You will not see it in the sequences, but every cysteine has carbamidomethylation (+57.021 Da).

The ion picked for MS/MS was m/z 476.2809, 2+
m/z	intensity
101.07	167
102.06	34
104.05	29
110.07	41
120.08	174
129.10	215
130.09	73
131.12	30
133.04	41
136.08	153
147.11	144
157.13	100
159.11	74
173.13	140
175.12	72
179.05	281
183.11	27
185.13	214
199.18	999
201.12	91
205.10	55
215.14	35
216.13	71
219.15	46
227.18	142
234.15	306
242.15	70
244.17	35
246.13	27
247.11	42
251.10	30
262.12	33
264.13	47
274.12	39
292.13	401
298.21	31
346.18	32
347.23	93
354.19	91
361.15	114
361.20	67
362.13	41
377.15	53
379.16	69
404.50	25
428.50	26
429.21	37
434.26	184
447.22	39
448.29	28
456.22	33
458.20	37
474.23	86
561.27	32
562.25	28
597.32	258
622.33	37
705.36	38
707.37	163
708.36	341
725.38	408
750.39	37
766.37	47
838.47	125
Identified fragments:
147.11 y1+ +K
234.15 y2+ +S
347.23 y3+ +I
434.26 y4+ +S
597.32 y5+ +Y
725.38 y6+ +Q
838.47 y7+ +I
227.18 b2+ +LI
129.10 y1-H2O+
130.09 y1-NH3+
216.13 y2-H2O+
707.37 y6-H2O+
708.36 y6-NH3+
354.19 y6-H2O++
199.18 a2+
173.13 internal SI-CO
183.11 internal SI-H2O
201.12 internal SI
242.15 internal IQ
251.10 internal YS
361.15 internal QYS-H2O
379.16 internal QYS
101.07 imm. Q
136.08 imm. Y
First choice: LIQYSISK
Match confidence: 0.99
Lower-ranked matches: -
Modified residues: none
Molecular formula: C44H74N10O13
Monoisotopic mass: 950.5437 Da
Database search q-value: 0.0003
From protein: Actin-like (LOC116303049, A0A6P8IPH7)
Location: 250-257

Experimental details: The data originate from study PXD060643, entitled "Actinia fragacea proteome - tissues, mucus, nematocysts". Origin (species): Actinia fragacea. The sample: extract: SDT buffer protein extract, trypsin digest. The protease used was trypsin. Instrument and fragmentation method: Q Exactive HF, HCD.